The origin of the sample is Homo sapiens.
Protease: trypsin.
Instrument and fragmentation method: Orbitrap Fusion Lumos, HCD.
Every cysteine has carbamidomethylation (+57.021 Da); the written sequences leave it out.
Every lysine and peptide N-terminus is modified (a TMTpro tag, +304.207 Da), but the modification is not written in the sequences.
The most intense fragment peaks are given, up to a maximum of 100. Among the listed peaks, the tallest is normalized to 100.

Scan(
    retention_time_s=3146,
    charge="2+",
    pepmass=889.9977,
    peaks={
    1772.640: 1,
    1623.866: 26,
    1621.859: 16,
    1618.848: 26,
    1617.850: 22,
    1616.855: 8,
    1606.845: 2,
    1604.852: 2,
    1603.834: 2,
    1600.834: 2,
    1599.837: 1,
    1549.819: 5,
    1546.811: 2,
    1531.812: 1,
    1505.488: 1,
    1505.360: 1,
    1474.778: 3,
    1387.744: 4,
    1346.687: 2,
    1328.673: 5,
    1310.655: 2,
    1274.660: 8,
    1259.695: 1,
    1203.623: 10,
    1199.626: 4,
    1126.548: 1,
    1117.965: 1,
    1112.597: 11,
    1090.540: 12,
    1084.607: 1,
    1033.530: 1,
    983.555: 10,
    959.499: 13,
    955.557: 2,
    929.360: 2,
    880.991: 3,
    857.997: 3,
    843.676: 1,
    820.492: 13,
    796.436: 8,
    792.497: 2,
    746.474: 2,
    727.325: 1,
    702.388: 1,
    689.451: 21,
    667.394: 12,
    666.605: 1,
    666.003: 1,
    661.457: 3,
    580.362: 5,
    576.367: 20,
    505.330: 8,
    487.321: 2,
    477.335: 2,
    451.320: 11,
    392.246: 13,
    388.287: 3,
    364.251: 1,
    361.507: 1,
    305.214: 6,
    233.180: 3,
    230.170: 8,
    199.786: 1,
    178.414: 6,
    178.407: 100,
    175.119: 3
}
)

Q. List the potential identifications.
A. SLALMYESEK
Reliability: confident

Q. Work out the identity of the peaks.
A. 689.451 (b(4)); 576.367 (b(3)); 820.492 (b(5)); 392.246 (b(1)); 959.499 (y(5)); 1090.540 (y(6)); 667.394 (y(3)); 1112.597 (b(7)); 451.320 (y(1)); 1203.623 (y(7)); 983.555 (b(6)); 796.436 (y(4)); 1274.660 (y(8)); 505.330 (b(2)); 305.214 (intact tag); 580.362 (y(2)); 1328.673 (b(9)); 1387.744 (y(9)); 1199.626 (b(8)); 661.457 (a(4)); 880.991 (precursor-H2O^2); 477.335 (a(2)); 955.557 (a(6)); 792.497 (a(5)); 487.321 (b(2)-H2O); 1310.655 (b(9)-H2O); 364.251 (a(1)); 1084.607 (a(7))

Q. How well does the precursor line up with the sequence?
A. +1.5 ppm, based on a calculated m/z of 889.9963.